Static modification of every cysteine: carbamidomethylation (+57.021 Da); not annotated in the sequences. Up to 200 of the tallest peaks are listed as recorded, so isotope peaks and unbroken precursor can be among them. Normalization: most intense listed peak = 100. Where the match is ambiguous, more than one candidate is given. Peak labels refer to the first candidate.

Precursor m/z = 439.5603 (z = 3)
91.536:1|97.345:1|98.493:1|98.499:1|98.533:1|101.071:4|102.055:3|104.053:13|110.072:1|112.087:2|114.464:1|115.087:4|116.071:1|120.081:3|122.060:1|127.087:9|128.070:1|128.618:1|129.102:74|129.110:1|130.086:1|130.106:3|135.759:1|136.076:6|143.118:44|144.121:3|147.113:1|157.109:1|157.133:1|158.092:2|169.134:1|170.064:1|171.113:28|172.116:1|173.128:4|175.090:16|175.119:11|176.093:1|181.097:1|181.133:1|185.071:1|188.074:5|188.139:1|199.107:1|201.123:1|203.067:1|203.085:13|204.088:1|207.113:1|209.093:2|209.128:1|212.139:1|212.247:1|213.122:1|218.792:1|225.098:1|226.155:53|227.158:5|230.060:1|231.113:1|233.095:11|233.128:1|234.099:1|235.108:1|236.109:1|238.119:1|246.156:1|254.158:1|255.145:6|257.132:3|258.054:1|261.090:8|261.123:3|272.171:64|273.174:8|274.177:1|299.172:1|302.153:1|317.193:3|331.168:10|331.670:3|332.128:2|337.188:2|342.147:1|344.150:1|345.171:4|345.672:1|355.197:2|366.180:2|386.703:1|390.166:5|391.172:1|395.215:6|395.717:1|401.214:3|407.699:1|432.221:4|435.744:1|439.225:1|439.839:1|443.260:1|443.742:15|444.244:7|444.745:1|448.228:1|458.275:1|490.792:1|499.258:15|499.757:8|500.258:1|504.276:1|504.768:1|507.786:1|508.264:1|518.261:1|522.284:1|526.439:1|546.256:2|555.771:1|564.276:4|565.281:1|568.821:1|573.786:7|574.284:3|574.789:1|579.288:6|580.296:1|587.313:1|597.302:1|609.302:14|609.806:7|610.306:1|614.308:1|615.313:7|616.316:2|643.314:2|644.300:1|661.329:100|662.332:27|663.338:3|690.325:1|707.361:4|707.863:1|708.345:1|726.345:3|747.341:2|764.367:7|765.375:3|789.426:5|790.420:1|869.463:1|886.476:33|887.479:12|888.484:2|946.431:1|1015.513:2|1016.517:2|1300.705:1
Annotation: 175.119 = y1 +R | 272.171 = y2 +P | 401.214 = y3 +E | 564.276 = y4 +Y | 661.329 = y5 +P | 331.168 = y5^2 | 789.426 = y6 +K | 395.215 = y6^2 | 886.476 = y7 +P | 443.742 = y7^2 | 1015.513 = y8 +E | 508.264 = y8^2 | 573.786 = y9^2 +M | 609.302 = y10^2 +A | 171.113 = b2 +VA | 302.153 = b3 +M | 157.109 = y1-H2O | 158.092 = y1-NH3 | 255.145 = y2-NH3 | 643.314 = y5-H2O | 644.300 = y5-NH3 | 386.703 = y6-NH3^2 | 499.258 = y8-H2O^2 | 143.118 = a2 | 175.090 = AM-CO internal | 203.085 = AM internal | 226.155 = PK internal | 233.095 = ME-CO internal | 233.128 = PY-CO internal | 261.090 = ME internal | 261.123 = PY internal | 332.128 = AME internal | 337.188 = EPK-H2O internal | 355.197 = EPK internal | 390.166 = PYE internal | 518.261 = KPYE internal | 615.313 = PKPYE internal | 102.055 = E immonium | 104.053 = M immonium | 112.087 = R-NH3 immonium | 136.076 = Y immonium | 144.121 = a2 isotope | 172.116 = b2 isotope | 176.093 = AM-CO internal isotope | 204.088 = AM internal isotope | 227.158 = PK internal isotope | 234.099 = ME-CO internal isotope | 273.174 = y2 isotope | 274.177 = y2 2nd isotope | 331.670 = y5^2 isotope | 391.172 = PYE internal isotope | 395.717 = y6^2 isotope | 444.244 = y7^2 isotope | 444.745 = y7^2 2nd isotope | 499.757 = y8-H2O^2 isotope | 500.258 = y8-H2O^2 2nd isotope | 565.281 = y4 isotope | 574.284 = y9^2 isotope | 574.789 = y9^2 2nd isotope | 609.806 = y10^2 isotope | 610.306 = y10^2 2nd isotope | 616.316 = PKPYE internal isotope | 662.332 = y5 isotope | 663.338 = y5 2nd isotope | 887.479 = y7 isotope | 888.484 = y7 2nd isotope | 1016.517 = y8 isotope
Ranking: {"VAMEPKPYEPR": "firm, 99%"}
PTMs: none
Chemical formula: C59H93N15O17S
Error: -0.3 ppm
Bond coverage: 10 of 10
Taxon: Moorella thermoacetica
Precursor neutral mass: 1315.659 Da

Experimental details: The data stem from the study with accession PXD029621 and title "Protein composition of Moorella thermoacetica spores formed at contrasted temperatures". The sample was prepared from Moorella thermoacetica ATCC 39073. The study asks how sporulation temperature affects the structure and protein composition of Moorella thermoacetica spores. Spores were produced at the optimal (55 °C) or low-limit (45 °C) temperature, and total spore protein extracts were compared by label-free shotgun proteomics on three biological replicates per temperature. Conditions of this sample: strain: ATCC 39073; material: spores; treatment: sporulation at 55 °C; medium: meat liver agar; extract: total spore protein extract. Peptides were generated by digestion with trypsin. Instrument and fragmentation method: Exactive Plus, HCD.